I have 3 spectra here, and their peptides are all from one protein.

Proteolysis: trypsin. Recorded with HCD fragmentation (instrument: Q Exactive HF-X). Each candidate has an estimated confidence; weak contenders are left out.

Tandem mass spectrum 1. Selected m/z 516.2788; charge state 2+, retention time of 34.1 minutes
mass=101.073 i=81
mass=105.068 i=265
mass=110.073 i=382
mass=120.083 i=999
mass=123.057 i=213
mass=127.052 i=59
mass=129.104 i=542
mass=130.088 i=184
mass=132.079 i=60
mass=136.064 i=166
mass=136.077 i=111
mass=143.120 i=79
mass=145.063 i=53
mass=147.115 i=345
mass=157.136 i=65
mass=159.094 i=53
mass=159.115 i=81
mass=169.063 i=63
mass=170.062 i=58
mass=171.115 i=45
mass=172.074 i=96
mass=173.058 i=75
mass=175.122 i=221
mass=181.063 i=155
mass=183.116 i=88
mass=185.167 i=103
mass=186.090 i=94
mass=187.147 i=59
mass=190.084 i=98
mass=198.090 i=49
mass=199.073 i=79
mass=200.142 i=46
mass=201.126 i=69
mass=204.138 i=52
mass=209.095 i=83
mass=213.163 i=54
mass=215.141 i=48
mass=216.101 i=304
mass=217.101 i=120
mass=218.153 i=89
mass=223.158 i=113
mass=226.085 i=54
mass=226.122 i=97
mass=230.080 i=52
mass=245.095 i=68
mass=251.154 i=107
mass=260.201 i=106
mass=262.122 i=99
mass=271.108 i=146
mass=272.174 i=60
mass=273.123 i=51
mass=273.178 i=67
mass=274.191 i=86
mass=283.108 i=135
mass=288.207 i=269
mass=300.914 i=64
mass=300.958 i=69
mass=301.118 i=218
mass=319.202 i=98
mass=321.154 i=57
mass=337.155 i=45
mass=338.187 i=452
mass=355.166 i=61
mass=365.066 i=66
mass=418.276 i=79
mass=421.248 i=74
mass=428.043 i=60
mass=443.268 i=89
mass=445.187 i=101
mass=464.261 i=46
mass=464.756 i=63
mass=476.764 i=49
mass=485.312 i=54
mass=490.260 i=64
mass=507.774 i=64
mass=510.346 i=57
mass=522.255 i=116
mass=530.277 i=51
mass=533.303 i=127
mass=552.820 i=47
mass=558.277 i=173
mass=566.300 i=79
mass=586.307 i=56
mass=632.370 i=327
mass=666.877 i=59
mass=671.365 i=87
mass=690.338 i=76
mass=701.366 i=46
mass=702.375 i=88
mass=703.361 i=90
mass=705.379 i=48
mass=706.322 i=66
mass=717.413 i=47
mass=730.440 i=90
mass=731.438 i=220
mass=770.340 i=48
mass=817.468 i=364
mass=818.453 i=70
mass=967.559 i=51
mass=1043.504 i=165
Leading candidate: DGQVVDVTAK - near certain
Fragment ions: 101.073 -> Imm-Q, 129.104 -> y1-H2O, 130.088 -> y1-NH3, 145.063 -> a2, 147.115 -> y1, 173.058 -> b2, 200.142 -> y2-H2O, 201.126 -> y2-NH3, 218.153 -> y2, 273.123 -> a3, 283.108 -> b3-H2O, 301.118 -> b3, 319.202 -> y3, 418.276 -> y4, 421.248 -> y8-H2O 2+, 533.303 -> y5, 632.370 -> y6, 731.438 -> y7

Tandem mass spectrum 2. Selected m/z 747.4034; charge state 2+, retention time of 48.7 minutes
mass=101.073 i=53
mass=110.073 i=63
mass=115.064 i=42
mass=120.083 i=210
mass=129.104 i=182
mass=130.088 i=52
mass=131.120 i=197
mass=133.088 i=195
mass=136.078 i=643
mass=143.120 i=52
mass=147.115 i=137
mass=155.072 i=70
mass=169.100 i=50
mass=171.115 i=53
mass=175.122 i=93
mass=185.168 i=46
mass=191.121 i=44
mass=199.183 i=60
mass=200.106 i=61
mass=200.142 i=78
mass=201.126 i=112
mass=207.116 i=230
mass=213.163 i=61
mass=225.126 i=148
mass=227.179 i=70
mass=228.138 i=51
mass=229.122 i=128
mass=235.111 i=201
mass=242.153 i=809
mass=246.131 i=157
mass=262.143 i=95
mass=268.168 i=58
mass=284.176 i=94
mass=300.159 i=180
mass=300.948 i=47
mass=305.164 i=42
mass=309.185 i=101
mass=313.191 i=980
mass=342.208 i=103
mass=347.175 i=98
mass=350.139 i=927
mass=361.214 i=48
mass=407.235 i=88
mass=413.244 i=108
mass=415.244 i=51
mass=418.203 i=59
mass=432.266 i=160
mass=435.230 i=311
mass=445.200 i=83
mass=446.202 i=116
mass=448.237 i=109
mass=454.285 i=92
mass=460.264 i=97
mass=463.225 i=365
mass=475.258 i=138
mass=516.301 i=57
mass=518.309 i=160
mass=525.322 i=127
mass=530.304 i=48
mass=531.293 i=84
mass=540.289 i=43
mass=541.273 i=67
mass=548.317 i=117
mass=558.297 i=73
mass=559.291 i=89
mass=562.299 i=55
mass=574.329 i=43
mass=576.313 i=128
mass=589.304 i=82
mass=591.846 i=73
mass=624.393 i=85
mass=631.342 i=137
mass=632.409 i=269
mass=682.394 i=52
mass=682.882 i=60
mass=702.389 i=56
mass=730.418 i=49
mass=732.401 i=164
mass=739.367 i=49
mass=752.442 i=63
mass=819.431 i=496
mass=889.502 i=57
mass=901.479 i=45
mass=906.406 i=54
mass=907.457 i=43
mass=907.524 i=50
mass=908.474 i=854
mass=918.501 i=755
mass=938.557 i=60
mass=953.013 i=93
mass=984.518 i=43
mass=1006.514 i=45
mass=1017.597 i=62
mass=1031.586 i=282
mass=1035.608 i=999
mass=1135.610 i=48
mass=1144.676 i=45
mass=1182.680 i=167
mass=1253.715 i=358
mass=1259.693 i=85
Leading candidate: YADLIVSTGVNVDK - near certain
Fragment ions: 129.104 -> y1-H2O, 130.088 -> y1-NH3, 136.078 -> Imm-Y, 147.115 -> y1, 207.116 -> a2, 235.111 -> b2, 262.143 -> y2, 300.159 -> internal ADL, 342.208 -> internal DLI, 350.139 -> b3, 361.214 -> y3, 413.244 -> internal ADLI, 435.230 -> a4, 463.225 -> b4, 475.258 -> y4, 516.301 -> y10 2+, 548.317 -> a5, 558.297 -> b5-H2O, 574.329 -> y5, 576.313 -> b5, 732.401 -> y7, 819.431 -> y8, 901.479 -> y9-NH3, 918.501 -> y9, 1031.586 -> y10, 1144.676 -> y11, 1259.693 -> y12
Probable co-eluting peptide: IQAFPSNIVAGIHK (2+), giving 242.153 -> b2, 284.176 -> y2, 313.191 -> b3, 454.285 -> y4, 460.264 -> b4, 525.322 -> y5, 624.393 -> y6, 938.557 -> y9, 1035.608 -> y10, 1182.680 -> y11, 1253.715 -> y12

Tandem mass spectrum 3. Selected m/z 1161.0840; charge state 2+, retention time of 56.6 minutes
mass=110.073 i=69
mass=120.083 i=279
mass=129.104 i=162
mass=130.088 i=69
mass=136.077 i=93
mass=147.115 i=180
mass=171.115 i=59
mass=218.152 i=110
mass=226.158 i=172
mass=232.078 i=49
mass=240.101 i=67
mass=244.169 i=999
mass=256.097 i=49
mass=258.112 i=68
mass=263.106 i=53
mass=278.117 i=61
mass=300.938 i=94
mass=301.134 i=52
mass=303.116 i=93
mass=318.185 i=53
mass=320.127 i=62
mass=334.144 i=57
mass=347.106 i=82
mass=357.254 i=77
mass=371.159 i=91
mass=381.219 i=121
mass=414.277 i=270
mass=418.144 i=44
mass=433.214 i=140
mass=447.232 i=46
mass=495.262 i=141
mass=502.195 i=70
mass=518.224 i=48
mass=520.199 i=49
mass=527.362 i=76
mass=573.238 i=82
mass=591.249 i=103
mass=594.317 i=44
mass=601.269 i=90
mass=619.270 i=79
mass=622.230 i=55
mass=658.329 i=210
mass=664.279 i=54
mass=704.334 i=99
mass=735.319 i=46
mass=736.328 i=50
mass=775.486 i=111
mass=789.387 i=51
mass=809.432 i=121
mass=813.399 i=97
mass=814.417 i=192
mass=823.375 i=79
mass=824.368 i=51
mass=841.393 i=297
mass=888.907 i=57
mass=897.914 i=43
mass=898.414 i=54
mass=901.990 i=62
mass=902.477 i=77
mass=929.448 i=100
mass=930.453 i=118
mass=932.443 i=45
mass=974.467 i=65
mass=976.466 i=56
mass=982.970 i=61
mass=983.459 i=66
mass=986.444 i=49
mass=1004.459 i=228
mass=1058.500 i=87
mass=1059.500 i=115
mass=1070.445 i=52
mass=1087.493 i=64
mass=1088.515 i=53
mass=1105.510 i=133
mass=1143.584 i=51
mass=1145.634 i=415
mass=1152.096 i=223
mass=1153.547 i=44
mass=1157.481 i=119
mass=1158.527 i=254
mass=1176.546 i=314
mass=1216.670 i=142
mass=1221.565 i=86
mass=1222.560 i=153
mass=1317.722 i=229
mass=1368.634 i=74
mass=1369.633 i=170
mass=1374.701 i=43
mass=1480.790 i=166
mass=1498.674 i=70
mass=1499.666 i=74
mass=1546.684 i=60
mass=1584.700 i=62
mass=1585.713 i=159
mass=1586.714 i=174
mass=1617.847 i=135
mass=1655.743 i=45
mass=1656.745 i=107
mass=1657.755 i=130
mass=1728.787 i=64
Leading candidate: EQFDALHYTAPGTDFTIGLPK - very likely
Fragment ions: 110.073 -> Imm-H, 120.083 -> Imm-F, 129.104 -> y1-H2O, 130.088 -> y1-NH3, 136.077 -> Imm-Y, 147.115 -> y1, 226.158 -> y2-H2O, 240.101 -> b2-H2O, 244.169 -> y2, 258.112 -> b2, 263.106 -> internal FD, 301.134 -> internal HY, 334.144 -> internal FDA, 357.254 -> y3, 371.159 -> internal PGTD, 414.277 -> y4, 447.232 -> internal FDAL, 502.195 -> b4-H2O, 527.362 -> y5, 573.238 -> b5-H2O, 591.249 -> b5, 704.334 -> b6, 775.486 -> y7, 809.432 -> y15 2+, 813.399 -> a7, 824.368 -> b7-NH3, 841.393 -> b7, 888.907 -> b16-H2O 2+, 897.914 -> b16 2+, 898.414 -> b16 2+ isotope, 976.466 -> a8, 982.970 -> b18 2+, 986.444 -> b8-H2O, 1004.459 -> b8, 1087.493 -> b9-H2O, 1105.510 -> b9, 1145.634 -> y11, 1158.527 -> b10-H2O, 1176.546 -> b10, 1216.670 -> y12, 1317.722 -> y13, 1480.790 -> y14, 1617.847 -> y15
Probable co-eluting peptide: LGFDC[+57.0215]AASEFYENGVYNYAK (2+), giving 171.115 -> b2, 218.152 -> y2, 318.185 -> b3, 381.219 -> y3, 433.214 -> b4, 495.262 -> y4, 658.329 -> y5, 735.319 -> b7, 814.417 -> y7

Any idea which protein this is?
Aminopeptidase (RAK27_08265, A0AAW9JPS3, Carnobacterium maltaromaticum).

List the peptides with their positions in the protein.
YADLIVSTGVNVDK (13-26), EQFDALHYTAPGTDFTIGLPK (208-228), DGQVVDVTAK (289-298).

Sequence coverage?
11% of the sequence (45 out of 412 residues).